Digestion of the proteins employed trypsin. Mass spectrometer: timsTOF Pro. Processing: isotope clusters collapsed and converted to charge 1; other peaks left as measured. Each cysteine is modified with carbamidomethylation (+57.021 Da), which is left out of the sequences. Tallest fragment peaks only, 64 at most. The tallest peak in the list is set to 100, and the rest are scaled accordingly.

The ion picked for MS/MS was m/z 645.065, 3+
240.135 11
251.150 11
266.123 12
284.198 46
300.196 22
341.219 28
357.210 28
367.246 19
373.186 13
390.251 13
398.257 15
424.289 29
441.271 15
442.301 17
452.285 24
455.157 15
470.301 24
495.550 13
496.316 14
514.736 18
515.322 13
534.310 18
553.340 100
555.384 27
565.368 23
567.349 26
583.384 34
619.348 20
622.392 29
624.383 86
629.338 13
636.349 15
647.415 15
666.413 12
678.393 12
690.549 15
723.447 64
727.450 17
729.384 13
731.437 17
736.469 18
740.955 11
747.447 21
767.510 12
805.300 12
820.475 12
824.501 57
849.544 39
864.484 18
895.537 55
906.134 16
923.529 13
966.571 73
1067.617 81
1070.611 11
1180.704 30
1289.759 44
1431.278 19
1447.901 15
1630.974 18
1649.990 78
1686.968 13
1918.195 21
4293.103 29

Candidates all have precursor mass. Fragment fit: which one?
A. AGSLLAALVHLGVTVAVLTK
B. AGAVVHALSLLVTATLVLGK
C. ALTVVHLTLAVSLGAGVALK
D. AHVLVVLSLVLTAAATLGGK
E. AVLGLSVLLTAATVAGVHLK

Which one? E, AVLGLSVLLTAATVAGVHLK. Matched b and y ions: 0 for A, 0 for B, 1 for C, 0 for D and 13 for E.

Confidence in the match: 99%
Fragment annotation: internal HL (251.150), b3 (284.198), b4 (341.219), internal GLSV (357.210), y4 (496.316), y11^2 (534.310), y5 (553.340), b7-H2O (622.392), y6 (624.383), y7 (723.447), y15-H2O^2 (731.437), y8 (824.501), y9 (895.537), y10 (966.571), y11 (1067.617), y12 (1180.704), y17 (1649.990)